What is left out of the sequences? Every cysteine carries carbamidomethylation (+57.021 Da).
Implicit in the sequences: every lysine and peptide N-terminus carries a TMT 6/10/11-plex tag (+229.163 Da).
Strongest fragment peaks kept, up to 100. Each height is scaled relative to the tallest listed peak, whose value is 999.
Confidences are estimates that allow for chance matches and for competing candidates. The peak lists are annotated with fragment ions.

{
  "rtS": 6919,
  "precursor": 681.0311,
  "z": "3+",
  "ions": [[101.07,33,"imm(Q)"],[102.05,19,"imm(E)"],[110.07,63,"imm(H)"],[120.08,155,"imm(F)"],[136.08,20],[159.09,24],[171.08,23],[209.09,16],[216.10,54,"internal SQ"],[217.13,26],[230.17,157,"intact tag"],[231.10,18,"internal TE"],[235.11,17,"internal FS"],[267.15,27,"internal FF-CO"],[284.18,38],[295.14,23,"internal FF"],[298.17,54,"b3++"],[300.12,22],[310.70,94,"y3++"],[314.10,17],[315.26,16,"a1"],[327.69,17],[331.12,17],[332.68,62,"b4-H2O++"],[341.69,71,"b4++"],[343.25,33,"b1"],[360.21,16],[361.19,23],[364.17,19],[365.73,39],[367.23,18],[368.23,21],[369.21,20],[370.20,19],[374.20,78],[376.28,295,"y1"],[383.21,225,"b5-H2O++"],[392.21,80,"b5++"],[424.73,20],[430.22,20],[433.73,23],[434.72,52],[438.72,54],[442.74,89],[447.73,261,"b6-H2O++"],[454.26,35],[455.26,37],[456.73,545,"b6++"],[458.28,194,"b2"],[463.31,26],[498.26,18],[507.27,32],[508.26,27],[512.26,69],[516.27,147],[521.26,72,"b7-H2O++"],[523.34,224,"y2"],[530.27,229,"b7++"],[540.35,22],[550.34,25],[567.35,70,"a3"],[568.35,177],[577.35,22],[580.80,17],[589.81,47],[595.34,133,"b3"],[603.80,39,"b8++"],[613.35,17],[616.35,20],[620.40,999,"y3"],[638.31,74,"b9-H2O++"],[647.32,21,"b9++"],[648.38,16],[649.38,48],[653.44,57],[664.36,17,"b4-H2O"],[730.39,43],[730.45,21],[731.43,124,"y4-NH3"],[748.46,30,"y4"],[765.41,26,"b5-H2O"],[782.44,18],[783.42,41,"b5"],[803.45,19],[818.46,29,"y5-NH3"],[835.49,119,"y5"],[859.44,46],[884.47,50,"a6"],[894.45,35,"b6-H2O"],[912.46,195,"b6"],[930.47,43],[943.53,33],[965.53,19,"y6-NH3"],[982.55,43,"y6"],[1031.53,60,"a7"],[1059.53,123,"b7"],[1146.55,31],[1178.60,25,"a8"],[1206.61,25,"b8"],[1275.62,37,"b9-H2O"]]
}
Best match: LDHSTEFFSQPFK (very strong)
Chemical formula: C90[13C]8H143N19[15N]2O26
Monoisotopic mass: 2040.0722 Da
Precursor mass error: -0.4 ppm
Cleavages seen: 12 of 12
Protein: 1,4-alpha-glucan-branching enzyme (GBE1, Q6T308)
Observed mass: 2040.071 Da
Residues whose order the peaks leave open: none

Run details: The sample was prepared from Felis catus. Sample details: material: kidney medulla. Cleaved with trypsin. Acquisition was done on Orbitrap Fusion Lumos.